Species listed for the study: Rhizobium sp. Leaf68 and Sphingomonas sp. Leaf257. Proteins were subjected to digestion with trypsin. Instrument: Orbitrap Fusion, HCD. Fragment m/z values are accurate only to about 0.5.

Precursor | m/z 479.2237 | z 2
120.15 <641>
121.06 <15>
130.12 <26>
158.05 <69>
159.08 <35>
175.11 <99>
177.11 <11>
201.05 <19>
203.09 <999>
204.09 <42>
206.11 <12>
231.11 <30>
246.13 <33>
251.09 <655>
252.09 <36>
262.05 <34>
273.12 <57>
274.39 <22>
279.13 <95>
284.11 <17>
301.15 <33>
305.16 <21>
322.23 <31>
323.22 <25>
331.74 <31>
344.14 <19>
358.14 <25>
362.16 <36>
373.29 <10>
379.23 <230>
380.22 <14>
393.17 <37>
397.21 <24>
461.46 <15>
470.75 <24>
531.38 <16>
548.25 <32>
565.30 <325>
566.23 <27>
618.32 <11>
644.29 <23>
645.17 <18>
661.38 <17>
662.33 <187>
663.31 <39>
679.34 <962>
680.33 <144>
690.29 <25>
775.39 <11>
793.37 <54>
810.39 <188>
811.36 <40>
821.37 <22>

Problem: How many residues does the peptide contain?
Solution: 7 residues in total.

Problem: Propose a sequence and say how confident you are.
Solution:
- FMNWGFR (prob. 99%)

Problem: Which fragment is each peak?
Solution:
y1-NH3+ 158.05
y1+ 175.11
a2+ 251.09
b2+ 279.13
y2-NH3+ 305.16
y2+ 322.23
y3-NH3+ 362.16
y3+ 379.23
y3+ 13C 380.22
b3+ 393.17
y4-NH3+ 548.25
y4+ 565.30
y4+ 13C 566.23
y5-NH3+ 662.33
y5-NH3+ 13C 663.31
y5+ 679.34
y5+ 13C 680.33
y6-NH3+ 793.37
y6+ 810.39
y6+ 13C 811.36

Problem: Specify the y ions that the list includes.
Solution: y1, y2, y3, y4, y5 and y6.